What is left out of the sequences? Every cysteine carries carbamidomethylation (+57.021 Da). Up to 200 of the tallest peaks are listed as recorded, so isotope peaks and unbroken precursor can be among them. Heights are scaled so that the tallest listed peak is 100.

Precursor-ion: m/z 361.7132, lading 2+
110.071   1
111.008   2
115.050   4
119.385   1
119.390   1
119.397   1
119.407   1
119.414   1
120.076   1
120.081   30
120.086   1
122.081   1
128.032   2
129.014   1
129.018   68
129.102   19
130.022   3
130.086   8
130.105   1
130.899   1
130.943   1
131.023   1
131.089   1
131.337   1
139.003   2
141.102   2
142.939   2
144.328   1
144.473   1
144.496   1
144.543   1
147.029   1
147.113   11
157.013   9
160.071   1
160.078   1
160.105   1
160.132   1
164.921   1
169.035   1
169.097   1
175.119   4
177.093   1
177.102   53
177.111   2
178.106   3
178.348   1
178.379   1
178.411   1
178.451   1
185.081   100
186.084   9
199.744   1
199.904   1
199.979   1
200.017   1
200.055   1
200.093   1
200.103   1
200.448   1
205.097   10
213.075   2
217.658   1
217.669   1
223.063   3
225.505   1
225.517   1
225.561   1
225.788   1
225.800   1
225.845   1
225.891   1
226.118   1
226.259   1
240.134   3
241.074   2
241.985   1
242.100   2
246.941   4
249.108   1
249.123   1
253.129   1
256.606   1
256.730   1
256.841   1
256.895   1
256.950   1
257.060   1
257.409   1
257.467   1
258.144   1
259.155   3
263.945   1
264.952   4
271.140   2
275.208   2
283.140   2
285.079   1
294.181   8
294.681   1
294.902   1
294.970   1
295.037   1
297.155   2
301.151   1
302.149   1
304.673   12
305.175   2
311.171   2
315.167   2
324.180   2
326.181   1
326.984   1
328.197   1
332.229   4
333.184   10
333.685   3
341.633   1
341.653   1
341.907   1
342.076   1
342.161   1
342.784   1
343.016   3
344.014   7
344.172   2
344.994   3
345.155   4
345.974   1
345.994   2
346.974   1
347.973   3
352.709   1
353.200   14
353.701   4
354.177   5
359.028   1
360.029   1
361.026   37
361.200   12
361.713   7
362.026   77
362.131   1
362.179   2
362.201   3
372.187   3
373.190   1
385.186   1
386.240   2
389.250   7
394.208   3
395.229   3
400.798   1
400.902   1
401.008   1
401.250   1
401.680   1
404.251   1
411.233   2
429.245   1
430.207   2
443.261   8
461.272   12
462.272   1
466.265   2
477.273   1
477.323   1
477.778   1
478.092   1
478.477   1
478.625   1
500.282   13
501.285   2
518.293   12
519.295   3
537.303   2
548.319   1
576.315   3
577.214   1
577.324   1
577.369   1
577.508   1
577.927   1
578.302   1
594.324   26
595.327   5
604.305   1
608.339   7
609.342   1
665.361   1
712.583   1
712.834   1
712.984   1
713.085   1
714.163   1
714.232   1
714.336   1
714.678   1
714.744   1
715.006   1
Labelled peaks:
- immonium F, 120.081
- y6, 594.324
- y1-H2O, 129.102
- prec-NH3^2, 353.200
- y1, 147.113
- y1-NH3, 130.086
- y2, 294.181
- prec^2, 361.713
- y6 13C, 595.327
- prec-NH3^2 13C, 353.701
- b6, 576.315
- y3, 395.229
- b3-NH3, 240.134
- y5, 537.303
- y4, 466.265
- b4-NH3, 311.171
- b5-H2O, 411.233
- b2-NH3, 169.097
- b5, 429.245
- a5, 401.250
- b4, 328.197
- b6 13C, 577.324
- y1-H2O 13C, 130.105
- a6, 548.319
- prec-H2O^2, 352.709
Top candidate: KGAATFK (0.99)
Elemental formula: C33H55N9O9; Explained intensity: 19%; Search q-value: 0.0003; Organism: Phaffia rhodozyma

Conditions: The analysed material came from Phaffia rhodozyma. Recorded for this sample: strain: CBS 6938; material: cells; time: 12 h culture; extract: K-ε-GG ubiquitin remnant peptide enrichment. Peptides were produced with trypsin as the protease. Fragmentation by HCD; spectra measured on Q Exactive HF-X.